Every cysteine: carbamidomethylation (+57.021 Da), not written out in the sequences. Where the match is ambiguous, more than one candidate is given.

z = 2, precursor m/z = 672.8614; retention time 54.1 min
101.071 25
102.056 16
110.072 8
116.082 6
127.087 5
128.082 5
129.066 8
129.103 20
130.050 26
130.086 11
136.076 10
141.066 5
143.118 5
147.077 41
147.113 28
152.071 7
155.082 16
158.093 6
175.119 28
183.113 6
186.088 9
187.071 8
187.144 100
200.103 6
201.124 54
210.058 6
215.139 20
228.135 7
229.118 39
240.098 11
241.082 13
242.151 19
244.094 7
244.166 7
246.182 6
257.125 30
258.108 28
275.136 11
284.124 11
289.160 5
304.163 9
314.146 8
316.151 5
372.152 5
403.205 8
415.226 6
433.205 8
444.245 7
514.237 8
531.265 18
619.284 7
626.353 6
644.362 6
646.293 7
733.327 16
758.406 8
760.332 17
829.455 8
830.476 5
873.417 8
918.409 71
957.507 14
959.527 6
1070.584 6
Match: KSEVTVNAQLQQ
Confidence: very strong
Runners-up: none
Modified residues: none
Calculated mass: 1343.7045 Da
Explained intensity: 25%
Bonds covered: 7 of 11
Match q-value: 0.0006
Peak assignments: 147.077 -> y1, 275.136 -> y2, 444.245 -> b4, 644.362 -> b6, 758.406 -> b7, 415.226 -> b8^2, 957.507 -> b9, 1070.584 -> b10, 129.066 -> y1-H2O, 130.050 -> y1-NH3, 257.125 -> y2-H2O, 258.108 -> y2-NH3, 626.353 -> b6-H2O, 101.071 -> Q immonium, 102.056 -> E immonium

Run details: Species listed for the study: Caenorhabditis elegans and Homo sapiens. The protein sample was treated with trypsin for digestion. The mass spectrometer used was Q Exactive HF, with HCD as the fragmentation method.